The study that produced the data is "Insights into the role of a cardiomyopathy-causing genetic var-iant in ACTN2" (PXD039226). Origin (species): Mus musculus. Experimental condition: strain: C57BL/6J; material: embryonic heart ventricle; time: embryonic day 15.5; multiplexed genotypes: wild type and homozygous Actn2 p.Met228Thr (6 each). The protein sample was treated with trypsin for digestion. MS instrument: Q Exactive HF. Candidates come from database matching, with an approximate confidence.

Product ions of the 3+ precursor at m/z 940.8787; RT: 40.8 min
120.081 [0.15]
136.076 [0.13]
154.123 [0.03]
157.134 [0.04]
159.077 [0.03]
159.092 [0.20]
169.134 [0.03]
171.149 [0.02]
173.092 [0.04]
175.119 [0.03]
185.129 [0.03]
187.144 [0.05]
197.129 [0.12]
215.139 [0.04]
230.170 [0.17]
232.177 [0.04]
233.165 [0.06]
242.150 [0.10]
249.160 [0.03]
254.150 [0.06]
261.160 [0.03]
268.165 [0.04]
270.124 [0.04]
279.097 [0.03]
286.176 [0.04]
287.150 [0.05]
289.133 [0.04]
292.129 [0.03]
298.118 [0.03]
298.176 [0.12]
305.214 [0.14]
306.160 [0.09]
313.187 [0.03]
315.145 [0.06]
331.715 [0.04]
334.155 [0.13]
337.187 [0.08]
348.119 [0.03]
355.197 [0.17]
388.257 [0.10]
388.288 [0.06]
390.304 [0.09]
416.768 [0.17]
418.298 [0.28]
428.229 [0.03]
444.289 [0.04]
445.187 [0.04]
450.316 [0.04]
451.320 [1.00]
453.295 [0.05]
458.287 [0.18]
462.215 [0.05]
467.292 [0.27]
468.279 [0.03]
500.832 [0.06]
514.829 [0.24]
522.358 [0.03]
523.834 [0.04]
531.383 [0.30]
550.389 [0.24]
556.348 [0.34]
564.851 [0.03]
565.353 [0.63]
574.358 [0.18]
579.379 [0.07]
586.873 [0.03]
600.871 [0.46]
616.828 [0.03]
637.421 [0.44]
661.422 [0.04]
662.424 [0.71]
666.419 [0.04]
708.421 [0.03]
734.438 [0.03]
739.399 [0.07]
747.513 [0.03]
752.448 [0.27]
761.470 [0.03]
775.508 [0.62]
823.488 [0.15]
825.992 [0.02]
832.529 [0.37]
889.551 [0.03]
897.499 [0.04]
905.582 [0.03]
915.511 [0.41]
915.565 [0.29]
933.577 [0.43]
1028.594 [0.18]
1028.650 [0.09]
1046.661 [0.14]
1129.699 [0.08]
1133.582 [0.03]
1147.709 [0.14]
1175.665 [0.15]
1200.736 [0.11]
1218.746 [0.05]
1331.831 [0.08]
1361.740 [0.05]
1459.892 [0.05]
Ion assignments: [(451.32, "y1"), (550.39, "y2"), (637.42, "y3"), (752.45, "y4"), (915.51, "y5"), (1028.59, "y6"), (1175.67, "y7"), (1361.74, "y8"), (418.30, "b1"), (531.38, "b2"), (662.42, "b3"), (775.51, "b4"), (832.53, "b5"), (933.58, "b6"), (1046.66, "b7"), (1147.71, "b8"), (1218.75, "b9"), (1331.83, "b10"), (1459.89, "b11"), (734.44, "y4-H2O"), (897.50, "y5-H2O"), (915.57, "b6-H2O"), (1028.65, "b7-H2O"), (1129.70, "b8-H2O"), (1200.74, "b9-H2O"), (390.30, "a1"), (747.51, "a4"), (905.58, "a6"), (157.13, "int AL-CO"), (159.08, "int GT"), (173.09, "int TA"), (185.13, "int AL"), (187.14, "int TL-CO"), (197.13, "int TL-H2O"), (215.14, "int TL"), (233.17, "int FI-CO"), (242.15, "int LQ"), (261.16, "int FI"), (268.17, "int LTA-H2O"), (279.10, "int YD"), (286.18, "int LTA"), (287.15, "int QW-CO"), (306.16, "int WF-CO"), (313.19, "int ALQ"), (315.15, "int QW"), (334.16, "int WF"), (428.23, "int LQW"), (462.22, "int QWF"), (120.08, "imm(F)"), (136.08, "imm(Y)"), (159.09, "imm(W)"), (305.21, "whole tag")]
Best hit: [+304.2071]-IIMIGTLTALQWFIYDSVK[+304.2071]
How sure: 0.99
Modified residues: a TMTpro tag on the N-terminus and a TMTpro tag on K19
Monoisotopic mass: 2819.6156 Da
Share of listed intensity explained: 65%
Organism: Mus musculus
Precursor neutral mass: 2819.614 Da
Residues the ladder does not order: none